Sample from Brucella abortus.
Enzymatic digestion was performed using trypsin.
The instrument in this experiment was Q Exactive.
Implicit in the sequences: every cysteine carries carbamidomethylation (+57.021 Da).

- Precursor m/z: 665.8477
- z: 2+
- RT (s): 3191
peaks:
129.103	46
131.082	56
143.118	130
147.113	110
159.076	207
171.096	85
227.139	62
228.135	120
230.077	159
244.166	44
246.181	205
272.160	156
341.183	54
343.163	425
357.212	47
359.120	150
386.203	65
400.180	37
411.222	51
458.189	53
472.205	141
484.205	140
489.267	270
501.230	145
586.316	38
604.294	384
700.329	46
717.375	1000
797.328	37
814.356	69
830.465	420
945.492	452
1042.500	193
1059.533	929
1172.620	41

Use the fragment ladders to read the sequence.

A neutral mass of 1329.681 Da follows from the precursor at m/z 665.8477 with charge 2+.

y ions, from the C-terminus, starting at water plus a proton (19.018):
y1 147.113: +128.095 = K
y2 246.181: +99.068 = V
y4 489.267: +243.086 = possibly D + Q, or E + N, or G + W
y5 604.294: +115.027 = D
y6 717.375: +113.081 = L/I
y7 830.465: +113.090 = L/I
y8 945.492: +115.027 = D
y9 1059.533: +114.041 = N
y10 1172.620: +113.087 = L/I
Step from the final y ion to the whole peptide (MH+): 158.07 = possibly A + S, or G + T

b series read N-terminus first; origin at a proton (1.007):
b2 159.076: +158.069 = possibly A + S, or G + T
b3 272.160: +113.084 = L/I
b4 386.203: +114.043 = N
b5 501.230: +115.027 = D

That gives {158.069}LNDLLD{243.086}VK; these steps do not settle the rest. L = Leu or Ile.

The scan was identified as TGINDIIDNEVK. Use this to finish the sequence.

158.069: TG, 158.069 by calculation
243.086: NE, 243.086 by calculation
Its calculated mass is 1329.678 Da, and the precursor gives 1329.681.

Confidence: 99%
Marked peaks: y1-H2O+ at 129.103, a2+ at 131.082, y1+ at 147.113, b2+ at 159.076, internal IN at 228.135, internal ND at 230.077, a3+ at 244.166, y2+ at 246.181, b3+ at 272.160, internal IND at 343.163, y3-H2O+ at 357.212, internal DNE at 359.120, b4+ at 386.203, internal GIND at 400.180, internal DNEV at 458.189, internal IDNE at 472.205, b5-NH3+ at 484.205, y4+ at 489.267, b5+ at 501.230, y5+ at 604.294, y6+ at 717.375, y7+ at 830.465, y8+ at 945.492, y9-NH3+ at 1042.500, y9+ at 1059.533, y10+ at 1172.620